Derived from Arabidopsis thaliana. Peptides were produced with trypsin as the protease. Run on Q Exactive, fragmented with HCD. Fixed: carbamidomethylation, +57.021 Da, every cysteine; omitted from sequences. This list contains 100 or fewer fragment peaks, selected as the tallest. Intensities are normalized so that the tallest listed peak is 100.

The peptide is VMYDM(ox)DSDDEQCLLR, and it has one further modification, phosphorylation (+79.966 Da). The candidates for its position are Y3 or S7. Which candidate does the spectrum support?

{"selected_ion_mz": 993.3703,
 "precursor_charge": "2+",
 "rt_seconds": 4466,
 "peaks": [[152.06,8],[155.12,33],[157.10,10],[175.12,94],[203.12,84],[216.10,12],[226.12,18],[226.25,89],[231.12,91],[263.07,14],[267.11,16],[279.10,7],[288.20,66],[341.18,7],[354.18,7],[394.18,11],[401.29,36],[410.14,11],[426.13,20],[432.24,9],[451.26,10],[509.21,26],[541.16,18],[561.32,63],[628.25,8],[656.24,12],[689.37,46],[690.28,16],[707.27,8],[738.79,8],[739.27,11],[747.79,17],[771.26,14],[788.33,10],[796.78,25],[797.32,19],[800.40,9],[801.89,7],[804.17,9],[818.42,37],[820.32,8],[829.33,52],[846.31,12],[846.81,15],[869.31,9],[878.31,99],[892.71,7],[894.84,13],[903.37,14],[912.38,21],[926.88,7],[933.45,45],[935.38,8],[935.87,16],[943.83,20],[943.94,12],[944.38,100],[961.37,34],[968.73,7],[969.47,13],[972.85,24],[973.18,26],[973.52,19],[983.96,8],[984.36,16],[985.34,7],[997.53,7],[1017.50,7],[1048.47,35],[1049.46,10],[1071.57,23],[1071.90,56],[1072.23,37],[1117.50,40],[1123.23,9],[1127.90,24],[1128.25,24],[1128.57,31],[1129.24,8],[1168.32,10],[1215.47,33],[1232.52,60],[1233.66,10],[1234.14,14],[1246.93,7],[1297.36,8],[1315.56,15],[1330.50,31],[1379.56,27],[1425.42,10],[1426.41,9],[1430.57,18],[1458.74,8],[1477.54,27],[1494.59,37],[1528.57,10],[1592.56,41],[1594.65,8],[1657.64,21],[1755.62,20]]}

y9+ at 1215.47, y10+ at 1330.50 and y12+ at 1592.56 can be matched with the modification on S7, but not with it on Y3. S7 is the site: VMYDM(ox)DS(ph)DDEQCLLR.

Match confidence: 0.99
What each peak is: y1+ = 175.12, a2+ = 203.12, b2+ = 231.12, int DM(ox) = 263.07, int YD = 279.10, y2+ = 288.20, b3+ = 394.18, y3+ = 401.29, int MYD = 410.14, int YDM(ox) = 426.13, b4+ = 509.21, int YDM(ox)D = 541.16, y4+ = 561.32, a5+ = 628.25, b5+ = 656.24, y5+ = 689.37, y11-H3PO4++ = 690.28, y11-CH4SO++ = 707.27, y11++ = 739.27, y12-H3PO4++ = 747.79, b6+ = 771.26, y12++ = 796.78, y6-H2O+ = 800.40, y6+ = 818.42, y13-H3PO4++ = 829.33, y13-H2O++ = 869.31, y13++ = 878.31, y14-H3PO4++ = 894.84, y7+ = 933.45, y14++ = 943.83, prec-H3PO4++ = 944.38, prec-CH4SO++ = 961.37, prec-H2O++ = 984.36, y8+ = 1048.47, y9-H3PO4+ = 1117.50, b9+ = 1168.32, y9+ = 1215.47, y10-H3PO4+ = 1232.52, b10+ = 1297.36, y10+ = 1330.50, y11-H3PO4+ = 1379.56, b11+ = 1425.42, y11+ = 1477.54, y12-H3PO4+ = 1494.59, y12-CH4SO+ = 1528.57, y12+ = 1592.56, y13-H3PO4+ = 1657.64, y13+ = 1755.62